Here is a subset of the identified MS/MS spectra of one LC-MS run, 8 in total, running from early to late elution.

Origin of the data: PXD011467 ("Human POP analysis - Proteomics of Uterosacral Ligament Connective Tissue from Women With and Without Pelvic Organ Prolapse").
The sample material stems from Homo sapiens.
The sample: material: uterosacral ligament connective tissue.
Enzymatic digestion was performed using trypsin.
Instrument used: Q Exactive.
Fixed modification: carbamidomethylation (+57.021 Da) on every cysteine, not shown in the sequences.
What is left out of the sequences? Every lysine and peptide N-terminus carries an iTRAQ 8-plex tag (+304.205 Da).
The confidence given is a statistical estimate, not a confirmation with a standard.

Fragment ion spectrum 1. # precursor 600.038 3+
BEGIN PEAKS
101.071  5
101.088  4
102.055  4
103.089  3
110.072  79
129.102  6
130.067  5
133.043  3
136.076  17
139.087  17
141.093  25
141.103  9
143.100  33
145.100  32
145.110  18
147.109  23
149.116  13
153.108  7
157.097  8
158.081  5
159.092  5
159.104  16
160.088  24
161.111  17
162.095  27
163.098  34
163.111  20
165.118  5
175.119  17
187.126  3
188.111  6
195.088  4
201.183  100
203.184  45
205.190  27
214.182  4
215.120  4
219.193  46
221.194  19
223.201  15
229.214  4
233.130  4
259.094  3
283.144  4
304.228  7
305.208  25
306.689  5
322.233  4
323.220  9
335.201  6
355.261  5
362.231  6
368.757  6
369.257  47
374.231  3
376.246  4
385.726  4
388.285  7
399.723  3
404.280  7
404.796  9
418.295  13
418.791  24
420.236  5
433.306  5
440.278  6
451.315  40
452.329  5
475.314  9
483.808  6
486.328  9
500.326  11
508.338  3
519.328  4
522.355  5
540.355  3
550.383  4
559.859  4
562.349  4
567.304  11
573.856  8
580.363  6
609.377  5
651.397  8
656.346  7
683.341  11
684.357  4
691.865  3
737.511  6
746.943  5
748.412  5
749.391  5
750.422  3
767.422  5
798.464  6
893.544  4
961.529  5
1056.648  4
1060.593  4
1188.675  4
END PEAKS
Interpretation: KVYFAEK as its M+1 isotope
Confidence: confident
Mods: only the fixed ones | Monoisotopic mass: 1796.0964 Da | Taxon: Homo sapiens | Order not fixed by the main ion series: none
Explained peaks:
y1 451.32
y2 580.36
y3 651.40
y4 798.46
y5 961.53
y6 1060.59
b1 737.51
b1^2 369.26
b2^2 418.79
b3^2 500.33
b4^2 573.86
b5^2 609.38
y1-18 433.31
y2-18 562.35
immonium E 102.06
immonium Y 136.08

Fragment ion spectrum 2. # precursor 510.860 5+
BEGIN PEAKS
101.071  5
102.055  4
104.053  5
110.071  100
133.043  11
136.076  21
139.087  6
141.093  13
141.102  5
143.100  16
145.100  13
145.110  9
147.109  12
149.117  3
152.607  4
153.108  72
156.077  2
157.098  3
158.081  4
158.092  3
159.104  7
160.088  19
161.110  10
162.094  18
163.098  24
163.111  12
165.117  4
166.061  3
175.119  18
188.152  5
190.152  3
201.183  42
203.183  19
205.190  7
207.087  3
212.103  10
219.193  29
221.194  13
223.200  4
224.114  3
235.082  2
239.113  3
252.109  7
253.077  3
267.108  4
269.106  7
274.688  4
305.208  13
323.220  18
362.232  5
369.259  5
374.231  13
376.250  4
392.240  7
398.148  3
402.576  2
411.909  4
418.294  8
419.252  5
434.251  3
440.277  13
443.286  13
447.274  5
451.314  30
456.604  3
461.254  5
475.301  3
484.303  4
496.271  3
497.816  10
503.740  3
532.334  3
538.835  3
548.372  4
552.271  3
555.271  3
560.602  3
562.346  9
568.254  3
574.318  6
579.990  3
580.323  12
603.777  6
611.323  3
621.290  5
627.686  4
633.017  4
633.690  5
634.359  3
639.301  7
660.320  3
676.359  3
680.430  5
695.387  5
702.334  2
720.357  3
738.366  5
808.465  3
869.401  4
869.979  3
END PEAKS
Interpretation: SCSVMHEALHNHYTQK
Confidence: probable
Mods: only the fixed ones | Monoisotopic mass: 2549.2729 Da | Order not fixed by the main ion series: H10-Y13, T14-Q15
Explained peaks:
y1 451.31
y3 680.43
y15^3 720.36
b1 392.24
b2 552.27
b3 639.30
b4 738.37
b5 869.40
b6^2 503.74
b7^2 568.25
b8^2 603.78
b9^2 660.32
y2-17 562.35
b3-18 621.29
a3 611.32
int(MHE) 398.15
immonium Q 101.07
immonium E 102.06
immonium M 104.05
immonium H 110.07
immonium C(cam) 133.04
immonium Y 136.08
cleaved tag 305.21

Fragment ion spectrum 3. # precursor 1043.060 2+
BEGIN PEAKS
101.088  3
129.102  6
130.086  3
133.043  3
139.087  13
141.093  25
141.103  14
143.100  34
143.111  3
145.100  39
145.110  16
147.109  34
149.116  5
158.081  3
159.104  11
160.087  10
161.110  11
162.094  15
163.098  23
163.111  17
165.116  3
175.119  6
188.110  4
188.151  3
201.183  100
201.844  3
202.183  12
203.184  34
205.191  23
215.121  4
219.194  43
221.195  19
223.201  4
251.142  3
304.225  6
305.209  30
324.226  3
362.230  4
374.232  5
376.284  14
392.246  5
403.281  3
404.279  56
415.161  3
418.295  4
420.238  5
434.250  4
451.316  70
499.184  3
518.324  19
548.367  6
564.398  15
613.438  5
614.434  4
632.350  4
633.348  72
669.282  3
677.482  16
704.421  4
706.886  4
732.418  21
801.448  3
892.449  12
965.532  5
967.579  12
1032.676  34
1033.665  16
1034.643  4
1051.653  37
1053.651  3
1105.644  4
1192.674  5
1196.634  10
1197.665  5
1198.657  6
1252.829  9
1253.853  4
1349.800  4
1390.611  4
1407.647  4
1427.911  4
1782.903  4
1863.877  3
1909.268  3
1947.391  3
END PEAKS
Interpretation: VNDVCTNGQDLIK as its M+1 isotope
Confidence: confident
Mods: only the fixed ones | Monoisotopic mass: 2083.1193 Da | Taxon: Homo sapiens | Order not fixed by the main ion series: T6-D10
Explained peaks:
y1 451.32
y2 564.40
y3 677.48
y8 1192.67
b1 404.28
b2 518.32
b3 633.35
b4 732.42
b5 892.45
b10 1407.65
b10-17 1390.61
a1 376.28
a4 704.42
immonium C(cam) 133.04
cleaved tag 305.21

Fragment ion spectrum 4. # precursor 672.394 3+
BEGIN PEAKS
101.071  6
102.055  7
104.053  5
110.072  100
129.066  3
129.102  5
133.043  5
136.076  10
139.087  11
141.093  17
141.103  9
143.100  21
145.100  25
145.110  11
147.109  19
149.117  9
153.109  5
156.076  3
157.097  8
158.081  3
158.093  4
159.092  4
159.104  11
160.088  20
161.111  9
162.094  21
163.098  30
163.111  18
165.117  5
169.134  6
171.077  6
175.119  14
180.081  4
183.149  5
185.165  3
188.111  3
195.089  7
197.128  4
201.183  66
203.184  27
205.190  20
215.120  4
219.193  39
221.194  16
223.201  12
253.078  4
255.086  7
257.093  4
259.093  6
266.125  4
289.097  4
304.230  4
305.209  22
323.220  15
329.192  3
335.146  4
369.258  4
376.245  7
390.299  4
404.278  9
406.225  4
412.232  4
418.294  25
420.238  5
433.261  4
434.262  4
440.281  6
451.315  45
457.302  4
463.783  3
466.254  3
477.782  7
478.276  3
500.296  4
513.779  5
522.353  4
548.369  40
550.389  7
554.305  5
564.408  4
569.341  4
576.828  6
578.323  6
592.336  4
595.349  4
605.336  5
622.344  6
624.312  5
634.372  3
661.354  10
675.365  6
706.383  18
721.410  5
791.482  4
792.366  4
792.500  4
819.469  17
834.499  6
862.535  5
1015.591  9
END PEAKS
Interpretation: LCQIPVHGASVPK as its M+1 isotope
Confidence: confident
Mods: only the fixed ones | Monoisotopic mass: 2013.1655 Da | Taxon: Homo sapiens | Order not fixed by the main ion series: P5-V6, A9-V11
Explained peaks:
y1 451.32
y2 548.37
y6 862.54
y7^2 500.30
b1 418.29
b2 578.32
b3 706.38
b4 819.47
b6 1015.59
b7^2 576.83
b8^2 605.34
b10-18^2 675.37
a1 390.30
int(HGA) 266.13
immonium Q 101.07
immonium H 110.07
immonium C(cam) 133.04
cleaved tag 305.21

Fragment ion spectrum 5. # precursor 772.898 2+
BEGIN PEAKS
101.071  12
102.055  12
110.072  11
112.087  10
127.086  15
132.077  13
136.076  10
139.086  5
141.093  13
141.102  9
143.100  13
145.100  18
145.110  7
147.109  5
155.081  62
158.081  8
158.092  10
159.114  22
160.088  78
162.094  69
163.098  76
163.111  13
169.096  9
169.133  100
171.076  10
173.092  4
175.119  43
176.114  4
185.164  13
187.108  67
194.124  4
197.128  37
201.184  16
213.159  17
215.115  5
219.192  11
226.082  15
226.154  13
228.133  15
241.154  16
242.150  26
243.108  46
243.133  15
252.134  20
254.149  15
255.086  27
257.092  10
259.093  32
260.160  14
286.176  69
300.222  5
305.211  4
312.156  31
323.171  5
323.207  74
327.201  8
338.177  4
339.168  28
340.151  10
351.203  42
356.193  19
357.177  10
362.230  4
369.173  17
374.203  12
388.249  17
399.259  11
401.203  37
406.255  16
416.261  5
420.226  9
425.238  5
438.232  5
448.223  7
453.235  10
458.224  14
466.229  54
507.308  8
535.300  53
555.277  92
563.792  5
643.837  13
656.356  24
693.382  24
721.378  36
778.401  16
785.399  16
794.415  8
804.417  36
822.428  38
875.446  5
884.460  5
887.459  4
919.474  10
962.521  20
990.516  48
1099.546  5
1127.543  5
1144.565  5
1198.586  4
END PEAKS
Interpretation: TEWTPAPGPVDA
Confidence: confident
Mods: only the fixed ones | Monoisotopic mass: 1543.7825 Da | Taxon: Homo sapiens | Order not fixed by the main ion series: P9-A12
Explained peaks:
y4 401.20
y5 458.22
y6 555.28
b1 406.26
b2 535.30
b3 721.38
b4 822.43
b5 919.47
b6 990.52
b4-18 804.42
a2 507.31
a3 693.38
a6 962.52
immonium E 102.06
cleaved tag 305.21

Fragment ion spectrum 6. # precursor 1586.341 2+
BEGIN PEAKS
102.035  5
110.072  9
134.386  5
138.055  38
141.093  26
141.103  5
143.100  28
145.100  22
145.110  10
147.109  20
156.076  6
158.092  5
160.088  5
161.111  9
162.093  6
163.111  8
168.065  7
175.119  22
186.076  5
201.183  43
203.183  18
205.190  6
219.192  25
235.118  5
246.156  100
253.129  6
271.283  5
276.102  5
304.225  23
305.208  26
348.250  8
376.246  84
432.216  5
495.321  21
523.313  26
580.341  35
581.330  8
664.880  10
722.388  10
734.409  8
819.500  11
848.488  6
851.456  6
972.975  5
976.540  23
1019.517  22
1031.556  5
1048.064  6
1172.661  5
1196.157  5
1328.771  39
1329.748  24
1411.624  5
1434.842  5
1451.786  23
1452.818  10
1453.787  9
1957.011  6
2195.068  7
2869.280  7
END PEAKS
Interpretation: AFGPGLEPTGCIVDKPAEFTIDAR as its M+2 isotope
Confidence: probable
Mods: only the fixed ones | Monoisotopic mass: 3168.6739 Da | Taxon: Homo sapiens | Order not fixed by the main ion series: P4-G5, L6-E7, P8-K15, P16-E18, F19-D22
Explained peaks:
y1 175.12
y2 246.16
y6 722.39
y9 1019.52
b1 376.25
b2 523.31
b3 580.34
b5 734.41
b7 976.54
y1-17 158.09
b22-18^2 1453.79
a1 348.25
a2 495.32

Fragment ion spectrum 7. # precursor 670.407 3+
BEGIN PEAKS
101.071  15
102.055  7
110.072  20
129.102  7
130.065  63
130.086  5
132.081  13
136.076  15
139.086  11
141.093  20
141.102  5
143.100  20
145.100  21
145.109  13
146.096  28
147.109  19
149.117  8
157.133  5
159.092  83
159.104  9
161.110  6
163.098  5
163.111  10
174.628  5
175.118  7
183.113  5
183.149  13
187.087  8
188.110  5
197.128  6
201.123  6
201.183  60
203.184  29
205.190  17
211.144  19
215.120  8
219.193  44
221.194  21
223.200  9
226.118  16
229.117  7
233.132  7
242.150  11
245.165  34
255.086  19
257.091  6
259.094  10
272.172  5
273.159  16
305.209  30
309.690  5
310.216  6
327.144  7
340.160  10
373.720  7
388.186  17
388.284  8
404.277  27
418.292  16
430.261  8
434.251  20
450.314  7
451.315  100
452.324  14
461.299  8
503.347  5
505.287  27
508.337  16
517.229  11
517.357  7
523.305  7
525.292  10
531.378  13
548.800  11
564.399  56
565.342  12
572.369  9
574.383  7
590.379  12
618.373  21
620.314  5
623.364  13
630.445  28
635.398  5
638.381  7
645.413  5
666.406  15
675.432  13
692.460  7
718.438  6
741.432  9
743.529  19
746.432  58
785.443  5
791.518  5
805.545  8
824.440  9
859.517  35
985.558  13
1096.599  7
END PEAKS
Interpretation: EALQLWSALQLK as its M+1 isotope
Confidence: confident
Mods: only the fixed ones | Monoisotopic mass: 2007.1978 Da | Taxon: Homo sapiens | Order not fixed by the main ion series: W6-A8
Explained peaks:
y1 451.32
y2 564.40
y3 692.46
y4 805.55
b1 434.25
b2 505.29
b3 618.37
b4 746.43
b5 859.52
y3-17 675.43
a3 590.38
a4 718.44
immonium Q 101.07
immonium E 102.06
immonium W 159.09
cleaved tag 305.21

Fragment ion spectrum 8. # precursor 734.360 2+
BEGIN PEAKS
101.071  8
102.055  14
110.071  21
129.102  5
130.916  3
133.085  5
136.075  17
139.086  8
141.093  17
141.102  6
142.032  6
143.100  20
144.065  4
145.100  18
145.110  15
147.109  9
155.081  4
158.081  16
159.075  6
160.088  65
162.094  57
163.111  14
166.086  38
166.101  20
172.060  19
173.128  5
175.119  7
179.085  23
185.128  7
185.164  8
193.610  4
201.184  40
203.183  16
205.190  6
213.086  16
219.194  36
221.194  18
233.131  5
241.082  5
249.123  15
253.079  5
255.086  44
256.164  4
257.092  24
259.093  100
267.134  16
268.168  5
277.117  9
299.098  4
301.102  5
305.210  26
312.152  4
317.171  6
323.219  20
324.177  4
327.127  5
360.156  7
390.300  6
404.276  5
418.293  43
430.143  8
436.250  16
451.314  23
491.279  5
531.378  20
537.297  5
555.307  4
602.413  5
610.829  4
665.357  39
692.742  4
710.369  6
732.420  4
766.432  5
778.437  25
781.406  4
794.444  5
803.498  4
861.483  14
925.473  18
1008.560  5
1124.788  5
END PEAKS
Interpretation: MTQIM[Oxidation]FETF
Confidence: probable
Mods: oxidation on M5 | Monoisotopic mass: 1466.7092 Da | Order not fixed by the main ion series: F6-E7
Explained peaks:
y1 166.09
y2 267.13
b1 436.25
b2 537.30
b3 665.36
b4 778.44
b5 925.47
y2-18 249.12
immonium Q 101.07
immonium E 102.06
cleaved tag 305.21